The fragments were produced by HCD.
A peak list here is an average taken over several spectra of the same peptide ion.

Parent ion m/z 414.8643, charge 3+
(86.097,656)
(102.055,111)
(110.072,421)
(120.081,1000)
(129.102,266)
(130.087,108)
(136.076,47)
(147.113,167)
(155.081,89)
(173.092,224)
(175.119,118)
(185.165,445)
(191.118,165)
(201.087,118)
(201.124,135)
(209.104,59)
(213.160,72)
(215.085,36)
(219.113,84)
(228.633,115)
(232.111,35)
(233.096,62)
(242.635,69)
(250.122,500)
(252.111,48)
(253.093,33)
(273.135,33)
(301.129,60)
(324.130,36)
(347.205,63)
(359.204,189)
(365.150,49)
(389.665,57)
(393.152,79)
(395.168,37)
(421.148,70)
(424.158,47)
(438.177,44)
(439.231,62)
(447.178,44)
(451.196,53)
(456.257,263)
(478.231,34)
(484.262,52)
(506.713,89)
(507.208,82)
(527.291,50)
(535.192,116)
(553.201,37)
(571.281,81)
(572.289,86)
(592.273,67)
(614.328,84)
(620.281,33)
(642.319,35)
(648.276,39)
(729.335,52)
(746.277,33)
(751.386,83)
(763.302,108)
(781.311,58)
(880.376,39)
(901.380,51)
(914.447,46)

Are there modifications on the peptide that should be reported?
No, there is none to report.

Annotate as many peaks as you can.
147.113: y(1)
250.122: y(2)
365.150: y(3)
478.231: y(4)
592.273: y(5)
729.335: y(6)
901.380: y(8)
451.196: y(8)(2+)
301.129: y(8)(3+)
213.160: b(2)
129.102: y(1)-H2O
130.087: y(1)-NH3
232.111: y(2)-H2O
233.096: y(2)-NH3
506.713: y(9)-H2O(2+)
507.208: y(9)-NH3(2+)
185.165: a(2)
424.158: internal-GDHN
86.097: immonium L/I
102.055: immonium E
110.072: immonium H

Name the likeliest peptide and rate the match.
LVEGDHNIDCK (near certain)